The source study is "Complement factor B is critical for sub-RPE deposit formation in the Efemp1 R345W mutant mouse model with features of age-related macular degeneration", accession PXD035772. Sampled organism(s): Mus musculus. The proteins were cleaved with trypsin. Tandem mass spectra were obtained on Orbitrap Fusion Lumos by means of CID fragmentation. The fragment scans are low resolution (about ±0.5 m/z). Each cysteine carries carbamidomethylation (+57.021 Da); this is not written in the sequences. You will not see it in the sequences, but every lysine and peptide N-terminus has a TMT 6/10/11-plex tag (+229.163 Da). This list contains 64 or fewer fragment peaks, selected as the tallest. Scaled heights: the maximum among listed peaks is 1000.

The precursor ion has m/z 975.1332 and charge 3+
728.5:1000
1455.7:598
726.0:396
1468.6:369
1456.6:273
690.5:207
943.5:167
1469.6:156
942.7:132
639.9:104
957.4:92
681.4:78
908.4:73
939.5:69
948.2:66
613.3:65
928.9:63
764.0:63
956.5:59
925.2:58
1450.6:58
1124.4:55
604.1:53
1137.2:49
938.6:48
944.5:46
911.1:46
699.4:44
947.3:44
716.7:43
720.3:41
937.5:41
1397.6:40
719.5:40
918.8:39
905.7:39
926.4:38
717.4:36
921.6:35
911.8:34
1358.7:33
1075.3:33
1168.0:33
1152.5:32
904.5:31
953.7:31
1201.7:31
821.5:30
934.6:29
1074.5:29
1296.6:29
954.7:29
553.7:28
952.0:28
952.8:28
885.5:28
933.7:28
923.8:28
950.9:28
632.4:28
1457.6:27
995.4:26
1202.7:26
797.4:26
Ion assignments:
mz,ion
632.4,y6
885.5,y9
942.7,y10
1358.7,y13
1455.7,y14
728.5,y14^2+
764.0,y15^2+
720.3,b5
821.5,b6
908.4,b7
995.4,b8
1124.4,b9
1296.6,b11
1397.6,b12
1468.6,b13
639.9,b11-18^2+
690.5,b12-18^2+
726.0,b13-18^2+
1456.6,y14 M+1
1469.6,b13 M+1
Plausible peptides:
* M[Oxidation]ASGQTSSETATAPPW[Trp->Kynurenin]EGGPVLSAADR [35%]
Observed mass: 2922.378 Da